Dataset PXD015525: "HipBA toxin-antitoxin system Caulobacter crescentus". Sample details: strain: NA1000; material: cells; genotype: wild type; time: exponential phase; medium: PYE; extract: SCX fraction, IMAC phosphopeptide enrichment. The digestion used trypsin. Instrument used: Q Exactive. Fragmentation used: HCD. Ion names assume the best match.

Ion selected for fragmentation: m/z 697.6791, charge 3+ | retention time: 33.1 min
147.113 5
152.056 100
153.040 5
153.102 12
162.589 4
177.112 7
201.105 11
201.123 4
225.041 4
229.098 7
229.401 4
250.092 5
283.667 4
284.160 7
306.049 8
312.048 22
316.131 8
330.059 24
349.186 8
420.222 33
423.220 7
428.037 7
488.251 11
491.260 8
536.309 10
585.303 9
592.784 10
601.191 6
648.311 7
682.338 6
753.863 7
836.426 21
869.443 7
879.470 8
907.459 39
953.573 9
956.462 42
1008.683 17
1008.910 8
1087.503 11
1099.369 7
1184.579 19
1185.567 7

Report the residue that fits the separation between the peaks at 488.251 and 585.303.
Peak-to-peak difference 97.052; matches proline (P), residue mass 97.053.

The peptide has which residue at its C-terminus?
It is lysine (K).

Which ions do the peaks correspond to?
147.113 → y1
316.131 → int(PMS)
349.186 → int(PPPG)
420.222 → int(PPPGA)
423.220 → y3
488.251 → b5
536.309 → y4
585.303 → b6
592.784 → y10^2
648.311 → y12-17^2
753.863 → y14^2
836.426 → b9
869.443 → y7
879.470 → a10
907.459 → b10
956.462 → y8
1087.503 → y9
1184.579 → y10

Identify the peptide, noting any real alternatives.
APTFAPPPGAPMSFADIFEK, 99%